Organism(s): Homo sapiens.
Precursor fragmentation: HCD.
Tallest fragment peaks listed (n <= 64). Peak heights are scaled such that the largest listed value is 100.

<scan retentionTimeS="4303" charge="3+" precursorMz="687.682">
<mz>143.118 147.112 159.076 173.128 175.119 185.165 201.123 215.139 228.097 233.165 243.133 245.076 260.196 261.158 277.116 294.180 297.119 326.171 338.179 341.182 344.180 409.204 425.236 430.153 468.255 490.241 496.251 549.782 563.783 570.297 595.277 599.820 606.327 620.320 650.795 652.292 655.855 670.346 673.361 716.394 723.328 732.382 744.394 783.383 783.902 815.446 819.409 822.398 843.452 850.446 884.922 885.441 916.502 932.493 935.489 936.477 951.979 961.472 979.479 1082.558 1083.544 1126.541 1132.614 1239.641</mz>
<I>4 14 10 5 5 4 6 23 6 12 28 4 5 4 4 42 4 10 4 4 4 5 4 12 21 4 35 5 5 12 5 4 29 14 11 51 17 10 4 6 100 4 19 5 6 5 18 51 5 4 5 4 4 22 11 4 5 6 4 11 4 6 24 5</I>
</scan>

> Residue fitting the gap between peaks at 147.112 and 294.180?
That is a gap of 147.068, so it matches phenylalanine (F) (residue mass 147.068).

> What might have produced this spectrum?
SASLHPEKEFLVAGGEDFK
Probability: 0.99

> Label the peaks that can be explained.
- y1, 147.112
- b2, 159.076
- int(SL-CO), 173.128
- int(SL), 201.123
- b3-H2O, 228.097
- int(FL-CO), 233.165
- int(ED), 245.076
- int(FL), 261.158
- int(EF), 277.116
- y2, 294.180
- int(SLH), 338.179
- b4-H2O, 341.182
- y3, 409.204
- a5, 468.255
- b9(2+), 490.241
- b5, 496.251
- b10(2+), 563.783
- y5, 595.277
- b11(2+), 620.320
- y6, 652.292
- y12(2+), 670.346
- y7, 723.328
- int(PEKEFL), 744.394
- y14(2+), 783.383
- y8, 822.398
- b8, 850.446
- y9, 935.489
- y17(2+), 951.979
- b9-H2O, 961.472
- b9, 979.479
- y10, 1082.558
- b10, 1126.541
- b11, 1239.641

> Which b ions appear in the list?
b2, b5, b8, b9, b10 and b11.